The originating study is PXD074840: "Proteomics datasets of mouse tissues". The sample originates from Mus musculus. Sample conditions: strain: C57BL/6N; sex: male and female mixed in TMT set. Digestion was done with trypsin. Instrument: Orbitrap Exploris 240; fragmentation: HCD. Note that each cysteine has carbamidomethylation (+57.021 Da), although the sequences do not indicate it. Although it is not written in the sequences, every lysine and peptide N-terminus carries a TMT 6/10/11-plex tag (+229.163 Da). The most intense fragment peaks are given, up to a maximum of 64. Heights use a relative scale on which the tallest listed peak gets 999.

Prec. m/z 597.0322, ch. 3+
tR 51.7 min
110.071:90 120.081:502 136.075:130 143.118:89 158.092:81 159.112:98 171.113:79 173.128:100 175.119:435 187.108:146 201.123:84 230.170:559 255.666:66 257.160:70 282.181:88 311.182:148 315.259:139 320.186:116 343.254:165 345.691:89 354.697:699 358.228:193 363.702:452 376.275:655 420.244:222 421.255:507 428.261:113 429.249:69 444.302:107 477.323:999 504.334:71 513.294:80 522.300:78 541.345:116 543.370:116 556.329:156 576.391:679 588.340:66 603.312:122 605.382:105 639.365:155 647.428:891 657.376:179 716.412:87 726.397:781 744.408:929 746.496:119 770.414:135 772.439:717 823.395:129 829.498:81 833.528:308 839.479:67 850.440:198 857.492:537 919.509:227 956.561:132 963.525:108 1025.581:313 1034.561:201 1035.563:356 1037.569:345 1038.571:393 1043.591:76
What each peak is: 143.118: internal VA-CO, 159.112: internal VS-CO, 171.113: internal VA, 173.128: internal SL-CO, 187.108: internal VS, 201.123: internal SL, 230.170: intact tag, 358.228: b2, 376.275: y1, 477.323: y2, 556.329: b4, 576.391: y3, 639.365: b5-H2O, 647.428: y4, 657.376: b5, 716.412: a6, 726.397: b6-H2O, 744.408: b6, 746.496: y5, 829.498: a7, 833.528: y6, 839.479: b7-H2O, 857.492: b7, 956.561: b8, 1025.581: b9-H2O, 1043.591: b9
Best hit: GAPTTSLVSVAVTK - 0.99
Modified residues: only the fixed ones; Calculated monoisotopic mass: 1788.0762 Da; Matched intensity: 52%; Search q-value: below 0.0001; Neutral mass: 1788.075 Da; Order taken from the database: G1-A2, P3-T4
Likely also present: LTVNDFVR [z=2] - 175.119: y1, 421.255: y3, 444.302: b2, 543.370: b3, 772.439: b5, 850.440: y7, 919.509: b6